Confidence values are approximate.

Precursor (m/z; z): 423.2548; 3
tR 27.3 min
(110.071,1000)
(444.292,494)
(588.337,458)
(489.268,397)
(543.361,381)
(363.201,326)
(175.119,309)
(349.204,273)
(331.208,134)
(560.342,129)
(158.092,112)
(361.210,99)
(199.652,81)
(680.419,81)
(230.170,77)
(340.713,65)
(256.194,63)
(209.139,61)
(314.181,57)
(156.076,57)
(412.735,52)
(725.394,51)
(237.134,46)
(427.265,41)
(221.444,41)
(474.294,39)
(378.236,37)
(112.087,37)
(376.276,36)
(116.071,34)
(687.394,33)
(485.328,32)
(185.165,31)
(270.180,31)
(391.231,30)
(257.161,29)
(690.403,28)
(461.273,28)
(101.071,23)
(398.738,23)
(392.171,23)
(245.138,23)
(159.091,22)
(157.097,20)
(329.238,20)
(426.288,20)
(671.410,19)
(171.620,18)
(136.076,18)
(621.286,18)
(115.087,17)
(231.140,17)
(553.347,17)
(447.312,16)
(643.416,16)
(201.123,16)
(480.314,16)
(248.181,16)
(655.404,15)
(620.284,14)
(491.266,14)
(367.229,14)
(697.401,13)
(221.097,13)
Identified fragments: 175.119 is y1+, 331.208 is y3+, 444.292 is y4+, 543.361 is y5+, 680.419 is y6+, 340.713 is y6++, 361.210 is b1+, 489.268 is b2+, 588.337 is b3+, 725.394 is b4+, 363.201 is b4++, 412.735 is b5++, 158.092 is y1-NH3+, 257.161 is y2-NH3+, 314.181 is y3-NH3+, 427.265 is y4-NH3+, 461.273 is a2+, 560.342 is a3+, 697.401 is a4+, 157.097 is int(GV), 209.139 is int(VH-CO), 237.134 is int(VH), 270.180 is int(VIG), 101.071 is imm. Q, 110.071 is imm. H, 112.087 is imm. R-NH3, 230.170 is cleaved tag
Ranking:
  (+229.16)-MQVHVIGVR (99%)
Mods: a TMT 6/10/11-plex tag on the N-terminus
Chemical formula: C53[13C]4H99N16[15N]O13S
Calculated mass: 1266.7434 Da
Mass error: -0.6 ppm
Matched intensity: 79%
Bonds covered: 7 of 8
Source protein: TetR/AcrR family transcriptional regulator (DQK91_08460, A0A6P1ZHU3)
Taxon: Oceanidesulfovibrio marinus
Precursor neutral mass: 1266.743 Da
Order taken from the database: G7-V8

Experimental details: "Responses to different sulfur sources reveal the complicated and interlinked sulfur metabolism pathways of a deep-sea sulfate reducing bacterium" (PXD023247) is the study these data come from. This one is from Oceanidesulfovibrio marinus. The sample: run type: fraction series; strain: CS1; material: cells. Enzyme used for proteolysis: trypsin. Mass spectrometer: Q Exactive Plus. Fragmentation method: HCD.